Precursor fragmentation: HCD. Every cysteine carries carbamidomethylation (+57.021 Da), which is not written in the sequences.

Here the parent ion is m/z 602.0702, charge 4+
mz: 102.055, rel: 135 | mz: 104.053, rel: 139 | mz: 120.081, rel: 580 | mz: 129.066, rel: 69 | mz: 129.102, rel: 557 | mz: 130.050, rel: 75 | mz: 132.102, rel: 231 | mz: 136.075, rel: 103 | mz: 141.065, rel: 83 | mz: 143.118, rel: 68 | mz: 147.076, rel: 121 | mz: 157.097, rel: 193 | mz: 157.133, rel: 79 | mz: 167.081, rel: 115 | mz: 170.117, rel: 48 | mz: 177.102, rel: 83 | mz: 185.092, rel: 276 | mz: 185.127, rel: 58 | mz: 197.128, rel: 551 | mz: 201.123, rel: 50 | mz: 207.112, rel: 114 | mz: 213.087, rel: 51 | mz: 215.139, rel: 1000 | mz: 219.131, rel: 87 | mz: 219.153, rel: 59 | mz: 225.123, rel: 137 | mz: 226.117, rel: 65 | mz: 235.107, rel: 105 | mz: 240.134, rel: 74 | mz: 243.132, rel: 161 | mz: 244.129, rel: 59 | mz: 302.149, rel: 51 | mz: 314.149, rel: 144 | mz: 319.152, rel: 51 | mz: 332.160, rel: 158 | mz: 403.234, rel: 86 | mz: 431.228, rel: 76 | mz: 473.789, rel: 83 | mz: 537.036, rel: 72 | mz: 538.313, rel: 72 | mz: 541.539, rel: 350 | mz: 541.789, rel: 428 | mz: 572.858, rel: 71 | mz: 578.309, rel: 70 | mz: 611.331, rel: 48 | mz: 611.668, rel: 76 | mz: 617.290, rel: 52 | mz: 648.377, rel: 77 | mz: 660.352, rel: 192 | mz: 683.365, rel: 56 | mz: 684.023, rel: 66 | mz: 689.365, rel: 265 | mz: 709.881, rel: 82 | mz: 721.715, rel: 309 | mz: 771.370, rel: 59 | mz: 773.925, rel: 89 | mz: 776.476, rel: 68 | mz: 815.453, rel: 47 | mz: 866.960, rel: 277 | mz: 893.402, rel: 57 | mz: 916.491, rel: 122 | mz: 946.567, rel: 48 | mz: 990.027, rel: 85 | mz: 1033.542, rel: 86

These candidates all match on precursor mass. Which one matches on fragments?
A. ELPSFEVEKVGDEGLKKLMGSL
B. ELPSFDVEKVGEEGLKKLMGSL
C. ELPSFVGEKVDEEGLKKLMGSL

Pick C, ELPSFVGEKVDEEGLKKLMGSL. Ion types: b and y; matched: 15 for A, 15 for B and 19 for C.

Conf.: 0.99
Assignments: 102.055 = a1; 104.053 = Imm-M; 120.081 = Imm-F; 129.102 = int VG-CO; 132.102 = y1; 157.097 = int VG; 167.081 = int PS-H2O; 185.092 = int PS; 201.123 = y2-H2O; 207.112 = int SF-CO; 215.139 = a2; 219.131 = y2; 225.123 = b2-H2O; 235.107 = int SF; 243.132 = b2; 314.149 = int PSF-H2O; 332.160 = int PSF; 431.228 = int PSFV; 473.789 = y9++; 538.313 = y10++; 541.539 = y20++++; 541.789 = y20++++ 13C; 578.309 = y16+++; 611.331 = y17+++; 611.668 = y17+++ 13C; 617.290 = int PSFVGE; 648.377 = y6; 660.352 = y12++; 689.365 = y19+++; 709.881 = y13++; 721.715 = y20+++; 773.925 = y14++; 776.476 = y7; 866.960 = y16++; 916.491 = y17++; 946.567 = y9; 990.027 = y18++; 1033.542 = y19++